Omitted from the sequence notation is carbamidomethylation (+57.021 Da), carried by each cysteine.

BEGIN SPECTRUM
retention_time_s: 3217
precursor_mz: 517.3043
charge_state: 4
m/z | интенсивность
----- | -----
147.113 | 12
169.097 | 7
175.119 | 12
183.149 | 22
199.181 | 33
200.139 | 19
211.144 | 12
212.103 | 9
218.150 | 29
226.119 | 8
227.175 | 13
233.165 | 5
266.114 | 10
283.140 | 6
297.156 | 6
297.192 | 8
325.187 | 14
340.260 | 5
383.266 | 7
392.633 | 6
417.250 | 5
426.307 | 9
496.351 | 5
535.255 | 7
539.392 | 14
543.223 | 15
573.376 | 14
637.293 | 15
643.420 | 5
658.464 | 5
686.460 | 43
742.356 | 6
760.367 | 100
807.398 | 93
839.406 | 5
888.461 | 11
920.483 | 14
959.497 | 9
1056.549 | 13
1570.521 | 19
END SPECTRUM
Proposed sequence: AKLILFPLNPAKPQAMDAK (90%)
PTMs: none
Molecular formula: C96H160N24O24S
Precursor mass error: +5.9 ppm
Matched intensity: 67%
Bond coverage: 11 of 18
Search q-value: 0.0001
Fragment ions: 760.367 = y7, 686.460 = b6, 199.181 = int LI-28, 218.150 = y2, 183.149 = int PL-28, 200.139 = b2, 543.223 = int PQAMD, 325.187 = int PLN, 539.392 = b5, 227.175 = int LI, 1056.549 = y10, 211.144 = int PL, 147.113 = y1, 888.461 = y8, 959.497 = y9, 426.307 = b4, 212.103 = int NP, 226.119 = int PQ, 297.192 = int PAK, 535.255 = y5, 169.097 = int PA, 283.140 = int NPA, 742.356 = y7-18, 297.156 = int PQA, 658.464 = a6, 340.260 = int LIL

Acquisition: Sampled organism(s): Schistosoma mansoni. Sample details: material: esophageal fragment; time: adult, 45 days after mouse infection. Proteins were digested with trypsin.